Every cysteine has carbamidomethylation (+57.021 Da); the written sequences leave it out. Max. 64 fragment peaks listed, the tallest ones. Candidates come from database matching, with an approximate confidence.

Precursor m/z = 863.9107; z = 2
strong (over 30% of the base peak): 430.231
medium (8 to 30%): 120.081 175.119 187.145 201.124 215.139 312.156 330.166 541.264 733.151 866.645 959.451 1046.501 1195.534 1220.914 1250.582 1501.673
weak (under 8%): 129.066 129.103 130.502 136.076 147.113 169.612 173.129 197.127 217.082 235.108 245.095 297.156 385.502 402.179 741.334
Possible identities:
1. LTDFGFSCQLQPGEK (prob. 0.99)
Formula: C76H115N19O25S
Monoisotopic mass: 1725.8032 Da
Precursor error: +2.1 ppm
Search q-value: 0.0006
Protein: Phosphorylase b kinase gamma catalytic chain, skeletal muscle/heart isoform (Phkg1, P07934)
Species: Mus musculus
Assigned peaks: F immonium 120.081, y1-H2O 129.103, y1 147.113, a2 187.145, b2-H2O 197.127, b2 215.139, int(TD) 217.082, int(FS) 235.108, b3-H2O 312.156, b3 330.166, int(CQL) 402.179, y4 430.231, y5-NH3 541.264, y8 959.451, y9 1046.501, y11 1250.582

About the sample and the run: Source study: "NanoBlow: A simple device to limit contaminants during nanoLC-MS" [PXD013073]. Organism(s): Mus musculus. Sample conditions: material: brain tryptic digest; dose: 100 ng peptide injected. Proteins were digested with trypsin. Mass spectrometer Q Exactive, fragmentation HCD.